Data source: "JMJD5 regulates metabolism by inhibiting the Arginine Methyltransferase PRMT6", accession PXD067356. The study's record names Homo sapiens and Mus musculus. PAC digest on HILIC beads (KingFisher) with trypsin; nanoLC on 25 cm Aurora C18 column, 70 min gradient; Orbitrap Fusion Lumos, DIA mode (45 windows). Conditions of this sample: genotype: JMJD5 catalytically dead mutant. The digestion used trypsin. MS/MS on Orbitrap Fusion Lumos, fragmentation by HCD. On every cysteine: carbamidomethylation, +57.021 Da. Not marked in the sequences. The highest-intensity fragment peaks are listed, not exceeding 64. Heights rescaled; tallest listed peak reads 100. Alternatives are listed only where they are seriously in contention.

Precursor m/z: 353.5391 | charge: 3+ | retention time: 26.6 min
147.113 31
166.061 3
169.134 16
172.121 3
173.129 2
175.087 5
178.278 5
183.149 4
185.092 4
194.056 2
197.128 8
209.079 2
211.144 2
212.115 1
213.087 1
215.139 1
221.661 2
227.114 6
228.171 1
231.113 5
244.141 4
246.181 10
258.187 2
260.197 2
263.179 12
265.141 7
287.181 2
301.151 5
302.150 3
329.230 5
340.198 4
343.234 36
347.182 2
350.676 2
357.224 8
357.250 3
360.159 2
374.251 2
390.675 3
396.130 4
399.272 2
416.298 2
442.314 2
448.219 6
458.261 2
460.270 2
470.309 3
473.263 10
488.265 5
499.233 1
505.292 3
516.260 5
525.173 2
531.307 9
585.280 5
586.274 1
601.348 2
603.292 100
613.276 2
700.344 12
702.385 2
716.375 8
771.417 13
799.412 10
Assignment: LSRLMDPVK, high
Modified residues: none; Elemental formula: C46H83N13O13S; Theoretical neutral mass: 1057.5954 Da; Mass error: +0.1 ppm; Share of listed intensity explained: 33%; Bonds covered: 7 of 8; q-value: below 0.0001; Organism: Homo sapiens; Precursor neutral mass: 1057.595 Da
Peak identities: 147.113 [y1]; 246.181 [y2]; 343.234 [y3]; 172.121 [y3²⁺]; 458.261 [y4]; 702.385 [y6]; 473.263 [y8²⁺]; 357.224 [b3]; 470.309 [b4]; 601.348 [b5]; 716.375 [b6]; 228.171 [y2-H2O]; 340.198 [b3-NH3]; 173.129 [a2]; 329.230 [a3]; 442.314 [a4]; 360.159 [int. LMD]; 488.265 [int. SRLM]; 516.260 [int. RLMD]